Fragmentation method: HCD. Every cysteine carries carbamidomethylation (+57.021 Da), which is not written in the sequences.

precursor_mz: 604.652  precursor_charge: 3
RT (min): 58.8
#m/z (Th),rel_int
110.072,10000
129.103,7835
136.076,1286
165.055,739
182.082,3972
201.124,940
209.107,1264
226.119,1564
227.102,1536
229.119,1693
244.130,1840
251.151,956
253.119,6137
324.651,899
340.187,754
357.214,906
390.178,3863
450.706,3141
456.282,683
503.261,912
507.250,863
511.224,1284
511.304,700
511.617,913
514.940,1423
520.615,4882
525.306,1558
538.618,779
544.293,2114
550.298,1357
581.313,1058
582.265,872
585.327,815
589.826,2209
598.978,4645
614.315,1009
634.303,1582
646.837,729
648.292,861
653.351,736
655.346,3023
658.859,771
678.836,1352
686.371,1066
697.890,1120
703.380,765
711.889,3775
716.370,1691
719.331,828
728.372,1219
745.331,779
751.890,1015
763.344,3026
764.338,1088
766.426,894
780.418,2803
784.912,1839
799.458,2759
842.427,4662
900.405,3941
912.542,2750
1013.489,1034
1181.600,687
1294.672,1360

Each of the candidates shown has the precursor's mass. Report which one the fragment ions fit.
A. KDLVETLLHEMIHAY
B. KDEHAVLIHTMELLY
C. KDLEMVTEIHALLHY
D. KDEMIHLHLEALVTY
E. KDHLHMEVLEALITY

Best fit: A

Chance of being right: 0.99
Annotation:
| m/z | ion |
|---|---|
| 110.072 | imm H |
| 136.076 | imm Y |
| 182.082 | y1 |
| 201.124 | DL-CO internal |
| 226.119 | b2-H2O |
| 227.102 | b2-NH3 |
| 229.119 | DL internal |
| 244.130 | b2 |
| 251.151 | LH internal |
| 253.119 | y2 |
| 340.187 | b3-NH3 |
| 357.214 | b3 |
| 390.178 | y3 |
| 450.706 | y7 2+ |
| 456.282 | b4 |
| 503.261 | y4 |
| 507.250 | y8 2+ |
| 525.306 | b9 2+ |
| 581.313 | b10-NH3 2+ |
| 585.327 | b5 |
| 589.826 | b10 2+ |
| 598.978 | precursor-NH3 3+ |
| 614.315 | y10 2+ |
| 634.303 | y5 |
| 646.837 | b11-NH3 2+ |
| 655.346 | b11 2+ |
| 678.836 | y11 2+ |
| 686.371 | b6 |
| 703.380 | b12-NH3 2+ |
| 711.889 | b12 2+ |
| 728.372 | y12 2+ |
| 745.331 | y6-H2O |
| 763.344 | y6 |
| 780.418 | b13 2+ |
| 784.912 | y13 2+ |
| 799.458 | b7 |
| 842.427 | y14 2+ |
| 900.405 | y7 |
| 912.542 | b8 |
| 1013.489 | y8 |